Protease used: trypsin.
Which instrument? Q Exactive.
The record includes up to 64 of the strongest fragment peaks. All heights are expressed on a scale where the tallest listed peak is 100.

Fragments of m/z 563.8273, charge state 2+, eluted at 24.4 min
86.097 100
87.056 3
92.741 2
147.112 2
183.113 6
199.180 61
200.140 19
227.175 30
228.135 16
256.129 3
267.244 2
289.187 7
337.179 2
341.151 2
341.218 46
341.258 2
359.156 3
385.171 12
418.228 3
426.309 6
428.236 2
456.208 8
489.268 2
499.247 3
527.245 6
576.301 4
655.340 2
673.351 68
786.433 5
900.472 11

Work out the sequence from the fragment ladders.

The 2+ precursor ion, m/z 563.8273, has neutral mass 1125.640 Da.

We read the y series from the C-terminus, starting from water plus a proton (19.018):
y1 147.112: +128.094 = K
y3 289.187: +142.075 = possibly A + A
y4 418.228: +129.041 = E
y5 489.268: +71.040 = A
y6 576.301: +87.033 = S
y7 673.351: +97.050 = P
y8 786.433: +113.082 = L/I
y9 900.472: +114.039 = N
How far from the last y ion to MH+? 226.18 = possibly L/I + L/I

Here is the b series, read from the N-terminus and starting from a proton (1.007):
b2 227.175: +226.168 = possibly L/I + L/I
b3 341.218: +114.043 = N

What the steps support is [226.168]NLPSAE[142.075]K; they leave the rest open. L stands for leucine or isoleucine, which have the same mass.

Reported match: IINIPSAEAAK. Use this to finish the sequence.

226.168 Da is II, whose residues add up to 226.168.
142.075 Da is AA, whose residues add up to 142.074.
The peptide's calculated mass is 1125.639 Da.

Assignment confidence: firm, 99%
Fragment ions:
147.112	y1
289.187	y3
418.228	y4
489.268	y5
576.301	y6
673.351	y7
337.179	y7++
786.433	y8
900.472	y9
227.175	b2
341.218	b3
200.140	y2-H2O
655.340	y7-H2O
199.180	a2
228.135	int(IN)
256.129	int(PSA)
359.156	int(SAEA)
385.171	int(PSAE)
456.208	int(PSAEA)
527.245	int(PSAEAA)
86.097	imm(L/I)
87.056	imm(N)